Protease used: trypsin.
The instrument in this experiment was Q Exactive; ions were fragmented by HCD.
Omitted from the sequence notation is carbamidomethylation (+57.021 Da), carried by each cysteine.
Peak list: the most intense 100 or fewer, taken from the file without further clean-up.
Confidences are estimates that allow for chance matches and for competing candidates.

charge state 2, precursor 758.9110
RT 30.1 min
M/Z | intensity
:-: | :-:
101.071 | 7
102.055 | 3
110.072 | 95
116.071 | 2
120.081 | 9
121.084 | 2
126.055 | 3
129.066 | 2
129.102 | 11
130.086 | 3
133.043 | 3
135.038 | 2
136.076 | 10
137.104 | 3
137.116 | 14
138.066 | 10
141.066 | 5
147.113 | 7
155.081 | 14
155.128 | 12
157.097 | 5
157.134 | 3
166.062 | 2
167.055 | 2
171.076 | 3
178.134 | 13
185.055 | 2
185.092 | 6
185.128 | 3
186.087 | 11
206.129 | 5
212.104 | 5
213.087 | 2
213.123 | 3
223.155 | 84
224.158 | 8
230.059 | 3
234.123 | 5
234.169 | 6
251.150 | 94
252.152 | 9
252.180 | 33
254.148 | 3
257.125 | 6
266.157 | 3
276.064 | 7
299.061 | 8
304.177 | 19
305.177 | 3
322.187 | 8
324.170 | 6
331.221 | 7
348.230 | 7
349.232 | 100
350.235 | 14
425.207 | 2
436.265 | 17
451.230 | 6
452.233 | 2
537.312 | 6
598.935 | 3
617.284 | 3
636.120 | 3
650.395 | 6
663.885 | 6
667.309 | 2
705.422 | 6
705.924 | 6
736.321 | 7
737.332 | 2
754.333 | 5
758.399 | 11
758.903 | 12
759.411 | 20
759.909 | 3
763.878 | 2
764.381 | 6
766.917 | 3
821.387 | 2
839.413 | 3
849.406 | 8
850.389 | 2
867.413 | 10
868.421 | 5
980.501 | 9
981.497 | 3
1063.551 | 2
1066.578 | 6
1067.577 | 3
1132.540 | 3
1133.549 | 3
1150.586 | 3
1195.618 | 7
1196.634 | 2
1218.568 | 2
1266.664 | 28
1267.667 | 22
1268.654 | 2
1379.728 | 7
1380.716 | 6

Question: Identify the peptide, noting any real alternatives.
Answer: {"HLAESESLLTSPPK[Label:13C(6)15N(2)]": "almost certain"}

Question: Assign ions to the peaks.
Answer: 102.06 = Imm-E, 110.07 = Imm-H, 137.12 = y1-H2O, 155.13 = y1, 157.10 = int. SP-CO, 157.13 = int. LA-CO, 185.09 = int. SP, 185.13 = int. LA, 223.16 = a2, 224.16 = a2 13C, 234.17 = y2-H2O, 251.15 = b2, 252.15 = b2 13C, 252.18 = y2, 304.18 = b3-H2O, 305.18 = b3-H2O 13C, 322.19 = b3, 331.22 = y3-H2O, 349.23 = y3, 350.24 = y3 13C, 425.21 = b8-H2O(2+), 436.27 = y4, 451.23 = b4, 452.23 = b4 13C, 537.31 = y5, 650.40 = y6, 667.31 = b6, 736.32 = b7-H2O, 754.33 = b7, 758.90 = p(2+), 759.41 = p(2+) 13C, 759.91 = p(2+) 13C2, 849.41 = b8-H2O, 867.41 = b8, 868.42 = b8 13C, 980.50 = b9, 981.50 = b9 13C, 1063.55 = b10-H2O, 1066.58 = y10, 1067.58 = y10 13C, 1195.62 = y11, 1266.66 = y12, 1267.67 = y12 13C

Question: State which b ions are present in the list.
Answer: b2, b3, b4, b6, b7, b8 and b9.